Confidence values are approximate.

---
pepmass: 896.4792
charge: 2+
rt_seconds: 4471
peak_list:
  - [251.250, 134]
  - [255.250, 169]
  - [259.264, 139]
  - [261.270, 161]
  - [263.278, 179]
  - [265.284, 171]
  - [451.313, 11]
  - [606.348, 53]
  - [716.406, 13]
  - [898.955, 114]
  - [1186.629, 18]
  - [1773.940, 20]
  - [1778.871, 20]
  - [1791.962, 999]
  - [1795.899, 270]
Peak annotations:
  451.313 y1 +K(tmtpro)
  1186.629 y8
  606.348 b3 +(tmtpro)-SVD
  1791.962 precursor
Plausible peptides:
  (tmtpro)-SVDPSGETTYK(tmtpro) [0.60]
Observed mass: 1790.944 Da

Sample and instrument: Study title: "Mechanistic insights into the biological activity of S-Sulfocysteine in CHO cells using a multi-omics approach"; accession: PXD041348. The sample derives from Cricetulus griseus. Protease for the digest: trypsin. The measurements were made on timsTOF Pro.